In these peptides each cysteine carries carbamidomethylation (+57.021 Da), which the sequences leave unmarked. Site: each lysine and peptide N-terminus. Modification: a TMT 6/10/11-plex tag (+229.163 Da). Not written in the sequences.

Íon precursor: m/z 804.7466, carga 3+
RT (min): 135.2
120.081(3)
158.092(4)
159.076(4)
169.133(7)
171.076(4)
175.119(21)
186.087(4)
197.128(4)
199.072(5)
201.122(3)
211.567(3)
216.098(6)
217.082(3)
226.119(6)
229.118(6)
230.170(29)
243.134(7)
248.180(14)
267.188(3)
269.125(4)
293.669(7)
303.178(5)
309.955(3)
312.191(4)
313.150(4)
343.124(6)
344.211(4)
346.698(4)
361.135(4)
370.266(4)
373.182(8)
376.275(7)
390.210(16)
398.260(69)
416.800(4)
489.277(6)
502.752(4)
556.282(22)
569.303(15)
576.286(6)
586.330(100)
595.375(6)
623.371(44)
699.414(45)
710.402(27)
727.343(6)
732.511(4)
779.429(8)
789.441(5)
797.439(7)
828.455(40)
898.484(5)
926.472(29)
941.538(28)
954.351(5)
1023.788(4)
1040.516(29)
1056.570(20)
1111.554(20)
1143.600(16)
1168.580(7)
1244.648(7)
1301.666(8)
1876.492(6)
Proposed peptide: PAPQSSENAGTSDLELPVSQR
Posterior probability: 99%
Alternatives: none
Modifications: only the fixed ones | Formula: C98[13C]4H167N28[15N]O38 | Monoisotopic mass: 2411.2131 Da | Mass error: +2.0 ppm | Taxon: Homo sapiens | Residues the ladder does not order: P1-A2, P3-Q4
Identified fragments: 158.092: y1-NH3, 159.076: internal-GT, 169.133: internal-PV-CO, 175.119: y1, 186.087: internal-NA, 197.128: internal-PV, 199.072: internal-SE-H2O, 201.122: internal-DL-CO, 216.098: internal-QS, 217.082: internal-SE, 226.119: internal-PQ, 229.118: internal-DL, 230.170: whole tag, 243.134: internal-LE, 293.669: y5^2+, 303.178: y2, 313.150: internal-PQS, 361.135: internal-GTSD, 370.266: a2, 373.182: y3-NH3, 390.210: y3, 398.260: b2, 489.277: y4, 569.303: y5-NH3, 586.330: y5, 595.375: a4, 623.371: b4, 699.414: y6, 710.402: b5, 779.429: b6-H2O, 797.439: b6, 828.455: y7, 898.484: a7, 926.472: b7, 941.538: y8, 1040.516: b8, 1056.570: y9, 1111.554: b9, 1143.600: y10, 1168.580: b10, 1244.648: y11, 1301.666: y12

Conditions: Sampled organism(s): Homo sapiens. Recorded for this sample: material: lung tissue; clinical group: never-smoker lung adenocarcinoma without EGFR or ALK alteration; extract: tryptic peptides, high-pH reversed-phase fraction, global proteome; fraction: 18. Protein digestion was performed with trypsin. Fragmentation: HCD; instrument: Q Exactive.